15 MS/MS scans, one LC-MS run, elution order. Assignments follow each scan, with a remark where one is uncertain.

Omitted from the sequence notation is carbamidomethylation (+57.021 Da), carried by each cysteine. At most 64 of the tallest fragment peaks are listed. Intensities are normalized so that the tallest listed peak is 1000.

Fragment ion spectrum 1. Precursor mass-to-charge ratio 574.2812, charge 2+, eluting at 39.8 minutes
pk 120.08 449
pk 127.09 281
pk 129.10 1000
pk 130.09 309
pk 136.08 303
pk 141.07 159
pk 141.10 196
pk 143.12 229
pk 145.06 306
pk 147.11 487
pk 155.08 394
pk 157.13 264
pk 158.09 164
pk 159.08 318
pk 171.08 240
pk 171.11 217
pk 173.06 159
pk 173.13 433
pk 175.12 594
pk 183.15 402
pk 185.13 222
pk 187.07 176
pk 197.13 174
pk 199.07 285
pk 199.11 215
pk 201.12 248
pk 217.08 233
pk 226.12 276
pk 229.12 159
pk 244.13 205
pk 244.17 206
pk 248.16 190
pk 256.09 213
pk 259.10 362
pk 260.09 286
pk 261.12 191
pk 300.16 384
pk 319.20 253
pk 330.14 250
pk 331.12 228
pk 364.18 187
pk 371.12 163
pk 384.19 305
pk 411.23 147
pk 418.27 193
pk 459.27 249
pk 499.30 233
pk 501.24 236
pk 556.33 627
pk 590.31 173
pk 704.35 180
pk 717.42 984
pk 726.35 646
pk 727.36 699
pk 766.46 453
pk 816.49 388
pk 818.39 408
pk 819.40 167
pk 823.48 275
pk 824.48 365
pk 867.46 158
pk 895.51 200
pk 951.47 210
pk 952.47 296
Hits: {"ESINNMGNLR": 0.90}
Chemical formula: C45H78N16O17S | Intensity explained: 12% | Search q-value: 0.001 | Measured neutral mass: 1146.548 Da | Order taken from the database: E1-S2, G7-L9
Matched peaks: 158.09 -> y1-NH3, 175.12 -> y1, 199.07 -> b2-H2O, 217.08 -> b2, 459.27 -> y4, 590.31 -> y5, 704.35 -> y6, 818.39 -> y7

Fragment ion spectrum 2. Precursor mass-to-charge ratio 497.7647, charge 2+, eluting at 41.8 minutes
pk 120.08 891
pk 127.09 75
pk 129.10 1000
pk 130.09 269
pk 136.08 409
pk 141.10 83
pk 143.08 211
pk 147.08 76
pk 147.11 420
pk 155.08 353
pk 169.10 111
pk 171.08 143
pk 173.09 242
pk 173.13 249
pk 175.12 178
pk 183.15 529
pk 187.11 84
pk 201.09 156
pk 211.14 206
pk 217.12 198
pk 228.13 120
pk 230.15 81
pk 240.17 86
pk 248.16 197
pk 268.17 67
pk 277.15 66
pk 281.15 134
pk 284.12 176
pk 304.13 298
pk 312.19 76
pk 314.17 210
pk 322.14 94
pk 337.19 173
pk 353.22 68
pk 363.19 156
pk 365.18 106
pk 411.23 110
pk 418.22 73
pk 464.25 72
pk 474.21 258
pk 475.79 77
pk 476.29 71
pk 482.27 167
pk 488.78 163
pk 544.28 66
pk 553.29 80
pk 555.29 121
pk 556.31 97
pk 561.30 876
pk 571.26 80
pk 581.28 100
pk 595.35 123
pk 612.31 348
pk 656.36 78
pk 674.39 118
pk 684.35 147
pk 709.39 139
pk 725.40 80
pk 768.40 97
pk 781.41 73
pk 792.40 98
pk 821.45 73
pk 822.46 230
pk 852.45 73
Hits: {"AAASAIESFK": 0.90}
Chemical formula: C44H71N11O15 | Intensity explained: 25% | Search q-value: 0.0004 | Measured neutral mass: 993.515 Da | Order taken from the database: S4-F9
Matched peaks: 120.08 -> F immonium, 129.10 -> y1-H2O, 130.09 -> y1-NH3, 143.08 -> b2, 147.11 -> y1, 277.15 -> y2-NH3, 781.41 -> y7, 852.45 -> y8

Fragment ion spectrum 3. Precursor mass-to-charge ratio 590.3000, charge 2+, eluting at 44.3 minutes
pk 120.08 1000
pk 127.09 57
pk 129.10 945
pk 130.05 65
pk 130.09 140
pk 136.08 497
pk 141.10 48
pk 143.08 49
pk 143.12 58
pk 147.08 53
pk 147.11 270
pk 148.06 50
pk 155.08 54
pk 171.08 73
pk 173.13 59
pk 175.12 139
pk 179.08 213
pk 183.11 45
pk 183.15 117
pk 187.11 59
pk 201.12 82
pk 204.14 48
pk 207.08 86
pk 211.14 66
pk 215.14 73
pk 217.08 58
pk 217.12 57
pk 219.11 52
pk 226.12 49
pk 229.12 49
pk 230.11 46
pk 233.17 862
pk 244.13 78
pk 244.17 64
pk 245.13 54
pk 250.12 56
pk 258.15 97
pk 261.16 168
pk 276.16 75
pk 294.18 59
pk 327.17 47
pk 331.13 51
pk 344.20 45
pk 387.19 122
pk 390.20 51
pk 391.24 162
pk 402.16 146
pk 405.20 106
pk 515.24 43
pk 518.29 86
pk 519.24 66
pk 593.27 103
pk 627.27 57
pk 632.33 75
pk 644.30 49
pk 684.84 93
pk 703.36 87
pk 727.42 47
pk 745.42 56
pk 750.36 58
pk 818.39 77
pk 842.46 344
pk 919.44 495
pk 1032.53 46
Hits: {"FITDNAIEEK": 0.99}
Chemical formula: C52H82N12O19 | Intensity explained: 57% | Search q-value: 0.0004 | Measured neutral mass: 1178.585 Da | Order taken from the database: N5-A6
Matched peaks: 120.08 -> F immonium, 129.10 -> y1-H2O, 130.09 -> y1-NH3, 147.11 -> y1, 215.14 -> internal-IT, 217.08 -> internal-TD, 233.17 -> a2, 258.15 -> y2-H2O, 261.16 -> b2, 276.16 -> y2, 344.20 -> b3-H2O, 387.19 -> y3-H2O, 402.16 -> internal-TDNA, 405.20 -> y3, 518.29 -> y4, 644.30 -> b6-H2O, 703.36 -> y6, 818.39 -> y7, 919.44 -> y8, 1032.53 -> y9

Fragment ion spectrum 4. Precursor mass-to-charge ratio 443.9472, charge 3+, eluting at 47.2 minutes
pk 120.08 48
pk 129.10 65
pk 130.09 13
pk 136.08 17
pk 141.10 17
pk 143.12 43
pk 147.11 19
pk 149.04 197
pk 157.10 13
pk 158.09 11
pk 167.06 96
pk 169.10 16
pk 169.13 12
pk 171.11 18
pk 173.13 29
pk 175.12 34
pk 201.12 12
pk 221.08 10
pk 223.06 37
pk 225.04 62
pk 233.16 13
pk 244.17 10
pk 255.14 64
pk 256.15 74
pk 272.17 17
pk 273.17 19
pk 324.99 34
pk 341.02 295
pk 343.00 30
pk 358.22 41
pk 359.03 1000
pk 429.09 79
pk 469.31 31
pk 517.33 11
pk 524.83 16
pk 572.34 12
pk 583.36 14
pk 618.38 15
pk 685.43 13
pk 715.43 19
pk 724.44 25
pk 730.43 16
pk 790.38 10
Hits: {"LPAPVKPLNVGPK": 0.90}
Chemical formula: C63H108N16O15 | Intensity explained: 7% | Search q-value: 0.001 | Measured neutral mass: 1328.820 Da | Order taken from the database: L1-A3, P4-K6, P7-G11
Matched peaks: 129.10 -> y1-H2O, 130.09 -> y1-NH3, 147.11 -> y1, 244.17 -> y2, 524.83 -> y10(2+), 583.36 -> b12-H2O(2+), 685.43 -> b7-H2O, 724.44 -> y7

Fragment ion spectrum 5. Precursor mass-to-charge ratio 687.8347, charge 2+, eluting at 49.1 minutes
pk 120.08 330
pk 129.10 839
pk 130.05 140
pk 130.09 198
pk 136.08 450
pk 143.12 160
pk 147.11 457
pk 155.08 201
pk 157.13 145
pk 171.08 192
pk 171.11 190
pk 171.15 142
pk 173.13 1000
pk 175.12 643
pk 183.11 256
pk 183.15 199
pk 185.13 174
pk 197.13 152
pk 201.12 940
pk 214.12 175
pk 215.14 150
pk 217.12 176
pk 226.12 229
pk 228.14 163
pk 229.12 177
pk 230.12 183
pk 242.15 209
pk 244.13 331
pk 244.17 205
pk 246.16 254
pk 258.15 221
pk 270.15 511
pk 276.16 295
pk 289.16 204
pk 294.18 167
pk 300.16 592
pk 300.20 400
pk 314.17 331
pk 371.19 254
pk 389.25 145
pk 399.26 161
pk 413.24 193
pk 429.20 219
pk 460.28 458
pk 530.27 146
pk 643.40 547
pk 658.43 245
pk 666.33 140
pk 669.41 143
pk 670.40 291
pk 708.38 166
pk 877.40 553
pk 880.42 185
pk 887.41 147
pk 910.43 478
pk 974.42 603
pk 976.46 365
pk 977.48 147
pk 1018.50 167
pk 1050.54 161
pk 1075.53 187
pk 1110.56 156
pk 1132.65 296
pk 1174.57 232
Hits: {"ISSISDM[Oxidation]SYLSR": 0.90}
Chemical formula: C57H95N15O22S | Intensity explained: 27% | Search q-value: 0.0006 | Measured neutral mass: 1373.655 Da | Order taken from the database: I1-S2, S3-I4, D6-S11
Matched peaks: 136.08 -> Y immonium, 173.13 -> a2, 175.12 -> y1, 183.11 -> b2-H2O, 201.12 -> b2, 270.15 -> b3-H2O, 887.41 -> y7, 910.43 -> y8-CH4SO, 974.42 -> y8

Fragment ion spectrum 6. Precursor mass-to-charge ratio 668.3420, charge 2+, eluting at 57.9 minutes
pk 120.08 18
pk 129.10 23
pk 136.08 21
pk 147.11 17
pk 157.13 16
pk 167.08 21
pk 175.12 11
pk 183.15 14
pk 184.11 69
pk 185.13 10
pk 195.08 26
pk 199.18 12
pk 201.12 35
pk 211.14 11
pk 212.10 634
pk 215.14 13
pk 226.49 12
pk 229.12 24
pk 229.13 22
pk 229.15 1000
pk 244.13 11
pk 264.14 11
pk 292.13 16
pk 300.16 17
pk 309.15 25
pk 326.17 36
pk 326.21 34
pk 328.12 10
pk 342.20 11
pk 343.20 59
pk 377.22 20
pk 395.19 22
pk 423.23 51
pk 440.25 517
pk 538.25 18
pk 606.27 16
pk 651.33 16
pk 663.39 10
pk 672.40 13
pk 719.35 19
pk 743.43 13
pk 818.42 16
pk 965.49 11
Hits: {"IADAFVIANCGGK": 0.90}
Chemical formula: C58H94N16O18S | Intensity explained: 6% | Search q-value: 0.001 | Measured neutral mass: 1334.669 Da | Order taken from the database: I1-A2, A8-G12
Matched peaks: 120.08 -> F immonium, 129.10 -> y1-H2O, 147.11 -> y1, 157.13 -> a2, 185.13 -> b2, 244.13 -> y3-NH3, 300.16 -> b3, 606.27 -> y6, 719.35 -> y7, 818.42 -> y8, 965.49 -> y9

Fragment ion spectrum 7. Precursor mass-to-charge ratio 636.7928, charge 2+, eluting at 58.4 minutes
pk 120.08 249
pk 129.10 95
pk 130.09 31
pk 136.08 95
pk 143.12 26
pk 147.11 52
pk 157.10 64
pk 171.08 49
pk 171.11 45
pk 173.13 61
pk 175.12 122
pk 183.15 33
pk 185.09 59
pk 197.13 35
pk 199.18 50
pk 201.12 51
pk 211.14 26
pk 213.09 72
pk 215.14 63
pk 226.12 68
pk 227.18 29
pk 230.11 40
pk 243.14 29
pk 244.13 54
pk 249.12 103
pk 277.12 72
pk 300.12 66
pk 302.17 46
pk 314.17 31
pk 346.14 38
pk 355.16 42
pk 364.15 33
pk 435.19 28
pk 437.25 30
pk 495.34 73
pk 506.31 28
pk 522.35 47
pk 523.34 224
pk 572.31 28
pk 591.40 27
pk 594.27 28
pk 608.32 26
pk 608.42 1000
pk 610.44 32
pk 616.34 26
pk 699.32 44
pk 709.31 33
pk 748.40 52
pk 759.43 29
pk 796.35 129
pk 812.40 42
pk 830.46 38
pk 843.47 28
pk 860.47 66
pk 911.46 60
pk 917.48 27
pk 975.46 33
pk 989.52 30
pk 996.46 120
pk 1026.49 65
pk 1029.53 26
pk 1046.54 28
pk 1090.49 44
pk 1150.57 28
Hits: {"FESISFEEER": 0.99}
Chemical formula: C56H81N13O21 | Intensity explained: 21% | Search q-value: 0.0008 | Measured neutral mass: 1271.571 Da | Order taken from the database: F1-E2, F6-E9
Matched peaks: 120.08 -> F immonium, 175.12 -> y1, 249.12 -> a2, 277.12 -> b2, 346.14 -> b3-H2O, 355.16 -> y5(2+), 364.15 -> b3, 709.31 -> y5, 796.35 -> y6, 996.46 -> y8
Looks chimeric with: SPDYIM[Oxidation]DVYR, charge 2, m/z 637.79; its peaks: 185.09 -> b2, 300.12 -> b3, 437.25 -> y3, 699.32 -> y5, 812.40 -> y6, 975.46 -> y7, 1090.49 -> y8

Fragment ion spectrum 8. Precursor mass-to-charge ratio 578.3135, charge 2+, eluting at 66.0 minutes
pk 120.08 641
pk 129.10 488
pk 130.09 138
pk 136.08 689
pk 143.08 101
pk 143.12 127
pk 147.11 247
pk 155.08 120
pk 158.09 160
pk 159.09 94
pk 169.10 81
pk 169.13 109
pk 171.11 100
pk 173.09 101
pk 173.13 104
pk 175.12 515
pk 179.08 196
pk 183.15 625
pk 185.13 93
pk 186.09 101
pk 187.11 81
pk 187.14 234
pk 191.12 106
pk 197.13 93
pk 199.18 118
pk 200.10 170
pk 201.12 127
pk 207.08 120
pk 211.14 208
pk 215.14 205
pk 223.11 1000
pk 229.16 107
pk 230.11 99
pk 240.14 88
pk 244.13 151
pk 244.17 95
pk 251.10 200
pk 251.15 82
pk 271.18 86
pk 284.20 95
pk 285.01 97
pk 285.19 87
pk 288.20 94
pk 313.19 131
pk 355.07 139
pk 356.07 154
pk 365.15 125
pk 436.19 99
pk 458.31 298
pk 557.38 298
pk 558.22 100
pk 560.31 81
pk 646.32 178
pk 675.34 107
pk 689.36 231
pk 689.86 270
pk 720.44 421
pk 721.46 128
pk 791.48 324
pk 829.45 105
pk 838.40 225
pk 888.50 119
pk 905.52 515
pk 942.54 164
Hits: {"SYNAYVGILR": 0.99}
Chemical formula: C53H82N14O15 | Intensity explained: 38% | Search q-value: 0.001 | Measured neutral mass: 1154.612 Da | Order taken from the database: S1-Y2, G7-I8
Matched peaks: 136.08 -> Y immonium, 158.09 -> y1-NH3, 175.12 -> y1, 223.11 -> a2, 251.10 -> b2, 271.18 -> y2-NH3, 284.20 -> internal-GIL, 288.20 -> y2, 365.15 -> b3, 458.31 -> y4, 557.38 -> y5, 720.44 -> y6, 791.48 -> y7, 905.52 -> y8

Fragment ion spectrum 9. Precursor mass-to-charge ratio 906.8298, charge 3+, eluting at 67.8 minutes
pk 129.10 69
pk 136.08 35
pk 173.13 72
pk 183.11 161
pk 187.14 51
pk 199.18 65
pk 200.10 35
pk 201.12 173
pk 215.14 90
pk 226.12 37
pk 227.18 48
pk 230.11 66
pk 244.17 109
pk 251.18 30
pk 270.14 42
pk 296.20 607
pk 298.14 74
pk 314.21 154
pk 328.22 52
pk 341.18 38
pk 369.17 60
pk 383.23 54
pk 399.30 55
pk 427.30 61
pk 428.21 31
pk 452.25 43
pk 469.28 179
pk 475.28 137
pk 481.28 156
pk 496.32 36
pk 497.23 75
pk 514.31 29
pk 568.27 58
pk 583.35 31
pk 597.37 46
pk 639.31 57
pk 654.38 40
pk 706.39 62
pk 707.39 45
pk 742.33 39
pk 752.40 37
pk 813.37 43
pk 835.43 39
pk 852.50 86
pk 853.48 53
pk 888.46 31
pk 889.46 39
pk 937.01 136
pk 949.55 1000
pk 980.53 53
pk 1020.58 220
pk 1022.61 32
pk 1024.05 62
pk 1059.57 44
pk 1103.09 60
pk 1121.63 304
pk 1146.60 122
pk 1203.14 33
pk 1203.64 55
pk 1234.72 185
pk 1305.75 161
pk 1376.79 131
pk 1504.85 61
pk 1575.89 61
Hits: {"VTLLSSASSPAEAQAALTAPPSAKPQPK": 0.99}
Chemical formula: C119H200N32O40 | Intensity explained: 88% | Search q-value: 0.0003 | Measured neutral mass: 2717.468 Da | Order taken from the database: V1-T2, P10-E12, P21-A23, P25-Q26, P27-K28
Matched peaks: 129.10 -> y1-H2O, 173.13 -> a2, 183.11 -> b2-H2O, 187.14 -> internal-TL-CO, 199.18 -> internal-LL-CO, 200.10 -> internal-AQ, 201.12 -> b2, 215.14 -> internal-TL, 226.12 -> internal-PQ, 227.18 -> internal-LL, 244.17 -> y2, 270.14 -> internal-TAP, 296.20 -> b3-H2O, 298.14 -> internal-PAE, 314.21 -> b3, 328.22 -> internal-TLL, 369.17 -> internal-PAEA, 383.23 -> internal-LTAP, 399.30 -> a4, 427.30 -> b4, 452.25 -> y4-NH3, 469.28 -> y4, 475.28 -> y9(2+), 481.28 -> internal-PPSAK, 497.23 -> internal-PAEAQ, 568.27 -> internal-PAEAQA, 583.35 -> b6-H2O, 597.37 -> y5, 654.38 -> b7-H2O, 852.50 -> y8, 937.01 -> y19(2+), 949.55 -> y9, 980.53 -> y20(2+), 1020.58 -> y10, 1024.05 -> y21(2+), 1059.57 -> y22(2+), 1103.09 -> y23(2+), 1121.63 -> y11, 1146.60 -> y24(2+), 1203.14 -> y25(2+), 1203.64 -> y25(2+) isotope, 1234.72 -> y12, 1305.75 -> y13, 1376.79 -> y14, 1504.85 -> y15, 1575.89 -> y16

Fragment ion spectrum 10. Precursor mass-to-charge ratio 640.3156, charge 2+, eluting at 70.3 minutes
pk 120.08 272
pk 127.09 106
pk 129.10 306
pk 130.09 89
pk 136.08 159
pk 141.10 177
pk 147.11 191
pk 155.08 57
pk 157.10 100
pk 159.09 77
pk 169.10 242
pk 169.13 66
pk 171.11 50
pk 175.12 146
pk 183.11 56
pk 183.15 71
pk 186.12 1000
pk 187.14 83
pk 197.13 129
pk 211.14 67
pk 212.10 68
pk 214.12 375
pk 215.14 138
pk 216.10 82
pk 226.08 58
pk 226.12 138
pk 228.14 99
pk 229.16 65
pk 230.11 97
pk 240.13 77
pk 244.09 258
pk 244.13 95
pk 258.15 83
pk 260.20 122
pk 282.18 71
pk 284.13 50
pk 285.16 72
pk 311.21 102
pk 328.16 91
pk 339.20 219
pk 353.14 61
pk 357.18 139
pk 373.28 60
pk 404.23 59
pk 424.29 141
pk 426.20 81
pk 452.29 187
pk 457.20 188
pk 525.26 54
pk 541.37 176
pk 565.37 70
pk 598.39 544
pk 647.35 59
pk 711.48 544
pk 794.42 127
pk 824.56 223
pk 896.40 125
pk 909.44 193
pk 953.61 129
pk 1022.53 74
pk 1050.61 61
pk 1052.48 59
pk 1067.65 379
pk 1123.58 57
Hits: {"INGVMETMWAK": 0.90}
Chemical formula: C56H90N14O16S2 | Intensity explained: 11% | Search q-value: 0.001 | Measured neutral mass: 1278.617 Da | Order taken from the database: I1-N2, M5-M8, W9-A10
Matched peaks: 129.10 -> y1-H2O, 130.09 -> y1-NH3, 147.11 -> y1, 159.09 -> W immonium, 228.14 -> b2, 285.16 -> b3, 404.23 -> y3, 896.40 -> y7, 1052.48 -> y9

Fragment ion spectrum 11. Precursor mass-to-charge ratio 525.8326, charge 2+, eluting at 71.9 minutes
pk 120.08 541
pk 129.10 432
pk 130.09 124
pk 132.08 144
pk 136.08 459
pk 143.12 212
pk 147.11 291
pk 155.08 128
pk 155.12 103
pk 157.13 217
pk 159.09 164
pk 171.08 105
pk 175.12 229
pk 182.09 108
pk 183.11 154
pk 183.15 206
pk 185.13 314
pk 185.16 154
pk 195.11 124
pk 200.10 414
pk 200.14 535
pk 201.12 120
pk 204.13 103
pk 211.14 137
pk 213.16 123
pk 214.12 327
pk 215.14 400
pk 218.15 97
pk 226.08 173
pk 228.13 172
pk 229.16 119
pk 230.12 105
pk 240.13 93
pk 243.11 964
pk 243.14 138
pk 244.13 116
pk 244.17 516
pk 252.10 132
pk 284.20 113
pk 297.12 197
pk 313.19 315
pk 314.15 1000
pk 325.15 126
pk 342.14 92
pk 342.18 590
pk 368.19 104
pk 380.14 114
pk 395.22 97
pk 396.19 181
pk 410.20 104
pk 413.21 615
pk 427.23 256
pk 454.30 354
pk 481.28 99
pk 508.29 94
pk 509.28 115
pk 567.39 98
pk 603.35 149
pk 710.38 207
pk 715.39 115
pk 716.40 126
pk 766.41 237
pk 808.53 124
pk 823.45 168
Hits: {"LEQLLPLPK": 0.90}
Chemical formula: C50H87N11O13 | Intensity explained: 18% | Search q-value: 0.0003 | Measured neutral mass: 1049.651 Da | Order taken from the database: L1-E2, Q3-L4, P6-L7
Matched peaks: 129.10 -> y1-H2O, 130.09 -> y1-NH3, 147.11 -> y1, 215.14 -> a2, 243.14 -> b2, 244.17 -> y2, 284.20 -> y5(2+), 454.30 -> y4, 567.39 -> y5, 808.53 -> y7

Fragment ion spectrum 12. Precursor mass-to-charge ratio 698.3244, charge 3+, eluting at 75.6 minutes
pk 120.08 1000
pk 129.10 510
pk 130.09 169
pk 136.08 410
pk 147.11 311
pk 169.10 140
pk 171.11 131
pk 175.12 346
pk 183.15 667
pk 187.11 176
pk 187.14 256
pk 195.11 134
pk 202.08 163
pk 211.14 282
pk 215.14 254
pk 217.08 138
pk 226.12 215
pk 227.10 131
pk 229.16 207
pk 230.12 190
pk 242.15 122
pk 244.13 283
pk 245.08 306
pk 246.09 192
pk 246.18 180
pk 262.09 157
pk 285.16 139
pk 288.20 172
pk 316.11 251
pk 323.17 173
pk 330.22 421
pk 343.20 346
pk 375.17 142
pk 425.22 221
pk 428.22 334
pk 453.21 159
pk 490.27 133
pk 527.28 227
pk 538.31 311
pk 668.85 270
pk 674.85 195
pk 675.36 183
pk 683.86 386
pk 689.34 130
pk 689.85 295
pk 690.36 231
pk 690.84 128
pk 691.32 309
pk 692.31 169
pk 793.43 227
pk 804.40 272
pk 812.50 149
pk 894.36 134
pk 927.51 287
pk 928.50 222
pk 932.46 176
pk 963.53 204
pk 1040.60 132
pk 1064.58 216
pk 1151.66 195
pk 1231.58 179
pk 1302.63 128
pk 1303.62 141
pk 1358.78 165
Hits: {"M[Oxidation]NIAMDVASSEFYKEDVK": 0.85, "MNIAM[Oxidation]DVASSEFYKEDVK": 0.05}
Chemical formula: C90H141N21O32S2 | Intensity explained: 26% | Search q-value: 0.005 | Measured neutral mass: 2091.951 Da | Order taken from the database: M1-N2, A4-V7, S9-D16
Matched peaks (best match): 120.08 -> F immonium, 129.10 -> y1-H2O, 130.09 -> y1-NH3, 136.08 -> Y immonium, 147.11 -> y1, 229.16 -> y2-NH3, 246.18 -> y2, 262.09 -> b2, 343.20 -> y3-H2O, 375.17 -> b3, 692.31 -> precursor-H2O(3+), 1231.58 -> y10, 1302.63 -> y11

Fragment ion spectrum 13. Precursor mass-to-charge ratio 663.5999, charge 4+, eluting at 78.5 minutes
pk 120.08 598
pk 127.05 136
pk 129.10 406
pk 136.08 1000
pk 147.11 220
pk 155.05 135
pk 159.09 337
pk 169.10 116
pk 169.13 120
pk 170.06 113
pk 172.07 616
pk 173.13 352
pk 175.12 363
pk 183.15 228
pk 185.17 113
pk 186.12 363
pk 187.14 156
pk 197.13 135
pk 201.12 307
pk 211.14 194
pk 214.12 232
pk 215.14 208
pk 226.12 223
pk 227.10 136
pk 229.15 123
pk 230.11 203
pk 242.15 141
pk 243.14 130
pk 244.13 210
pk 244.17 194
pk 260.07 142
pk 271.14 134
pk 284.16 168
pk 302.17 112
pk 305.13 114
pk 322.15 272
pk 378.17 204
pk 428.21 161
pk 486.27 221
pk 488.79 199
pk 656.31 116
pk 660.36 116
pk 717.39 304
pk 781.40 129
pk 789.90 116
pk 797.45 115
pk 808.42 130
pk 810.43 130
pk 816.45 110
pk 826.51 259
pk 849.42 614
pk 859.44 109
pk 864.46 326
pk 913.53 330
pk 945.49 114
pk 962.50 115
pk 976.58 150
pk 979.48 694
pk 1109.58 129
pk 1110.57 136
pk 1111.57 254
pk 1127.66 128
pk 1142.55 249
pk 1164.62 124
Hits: {"KLQGQLEYIQLQEEYIKDEQR": 0.60}
Measured neutral mass: 2650.370 Da
Matched peaks: 136.08 -> Y immonium, 175.12 -> y1, 789.90 -> y12(2+), 797.45 -> b7, 1110.57 -> b18(2+)

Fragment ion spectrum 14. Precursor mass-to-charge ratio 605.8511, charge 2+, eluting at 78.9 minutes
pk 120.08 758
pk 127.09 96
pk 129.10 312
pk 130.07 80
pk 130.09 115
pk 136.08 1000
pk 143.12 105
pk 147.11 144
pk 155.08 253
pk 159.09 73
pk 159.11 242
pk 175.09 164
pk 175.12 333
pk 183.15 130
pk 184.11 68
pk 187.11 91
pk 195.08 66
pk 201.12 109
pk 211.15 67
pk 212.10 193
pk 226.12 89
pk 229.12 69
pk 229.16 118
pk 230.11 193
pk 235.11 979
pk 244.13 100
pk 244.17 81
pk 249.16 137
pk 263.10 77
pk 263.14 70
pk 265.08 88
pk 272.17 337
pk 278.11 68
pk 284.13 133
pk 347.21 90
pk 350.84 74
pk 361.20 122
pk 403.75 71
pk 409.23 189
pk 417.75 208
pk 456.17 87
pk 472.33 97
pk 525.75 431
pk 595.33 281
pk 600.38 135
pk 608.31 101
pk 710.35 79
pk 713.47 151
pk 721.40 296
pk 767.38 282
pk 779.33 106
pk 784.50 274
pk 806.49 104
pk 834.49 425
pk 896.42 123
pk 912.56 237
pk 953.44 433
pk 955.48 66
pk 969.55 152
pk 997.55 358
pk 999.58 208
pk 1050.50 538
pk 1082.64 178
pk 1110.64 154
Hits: {"NPSQALQAILR": 0.90}
Chemical formula: C52H91N17O16 | Intensity explained: 14% | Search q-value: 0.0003 | Measured neutral mass: 1209.688 Da | Order taken from the database: N1-P2, A8-L10
Matched peaks: 175.12 -> y1, 184.11 -> a2, 195.08 -> b2-NH3, 212.10 -> b2, 472.33 -> y4, 600.38 -> y5, 713.47 -> y6, 784.50 -> y7, 912.56 -> y8, 999.58 -> y9

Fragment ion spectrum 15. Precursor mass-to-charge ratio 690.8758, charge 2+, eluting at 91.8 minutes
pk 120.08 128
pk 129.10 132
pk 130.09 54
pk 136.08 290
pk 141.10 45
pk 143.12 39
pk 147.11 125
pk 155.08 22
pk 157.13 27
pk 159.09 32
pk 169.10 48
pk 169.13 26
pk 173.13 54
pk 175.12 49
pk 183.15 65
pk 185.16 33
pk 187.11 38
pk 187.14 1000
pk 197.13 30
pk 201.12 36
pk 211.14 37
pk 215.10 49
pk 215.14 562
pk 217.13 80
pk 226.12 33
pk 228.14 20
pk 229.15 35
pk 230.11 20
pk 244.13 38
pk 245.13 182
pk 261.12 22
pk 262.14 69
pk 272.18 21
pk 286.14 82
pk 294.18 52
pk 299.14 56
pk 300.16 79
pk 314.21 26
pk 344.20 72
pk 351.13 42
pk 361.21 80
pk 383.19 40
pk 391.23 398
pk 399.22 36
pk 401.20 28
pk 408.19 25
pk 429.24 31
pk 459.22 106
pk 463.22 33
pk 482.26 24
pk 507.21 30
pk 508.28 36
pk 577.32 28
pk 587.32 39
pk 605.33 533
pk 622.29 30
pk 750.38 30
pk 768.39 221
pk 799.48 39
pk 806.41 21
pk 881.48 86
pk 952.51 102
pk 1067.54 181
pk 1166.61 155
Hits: {"TLVDALYPFVDK": 0.99}
Chemical formula: C66H101N13O19 | Intensity explained: 76% | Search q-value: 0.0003 | Measured neutral mass: 1379.737 Da | Order taken from the database: T1-L2
Matched peaks: 120.08 -> F immonium, 129.10 -> y1-H2O, 130.09 -> y1-NH3, 136.08 -> Y immonium, 147.11 -> y1, 187.11 -> internal-VD-CO, 187.14 -> a2, 197.13 -> b2-H2O, 215.10 -> internal-VD, 215.14 -> b2, 217.13 -> internal-PF-CO, 244.13 -> y2-H2O, 245.13 -> internal-PF, 261.12 -> internal-YP, 262.14 -> y2, 286.14 -> internal-VDA, 314.21 -> b3, 344.20 -> internal-PFV, 361.21 -> y3, 399.22 -> internal-LVDA, 408.19 -> internal-YPF, 429.24 -> b4, 459.22 -> internal-PFVD, 463.22 -> internal-DALY, 482.26 -> b5-H2O, 508.28 -> y4, 587.32 -> y5-H2O, 605.33 -> y5, 750.38 -> y6-H2O, 768.39 -> y6, 881.48 -> y7, 952.51 -> y8, 1067.54 -> y9, 1166.61 -> y10

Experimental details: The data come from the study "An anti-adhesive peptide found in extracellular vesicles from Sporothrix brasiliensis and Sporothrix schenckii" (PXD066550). The material is from Sporothrix sp. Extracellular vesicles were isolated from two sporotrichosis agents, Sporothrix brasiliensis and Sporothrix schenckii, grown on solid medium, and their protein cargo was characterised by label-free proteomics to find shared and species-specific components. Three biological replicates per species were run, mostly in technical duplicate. For digestion, trypsin was used. The measurements used Orbitrap Exploris 480 as the mass spectrometer and HCD for fragmentation.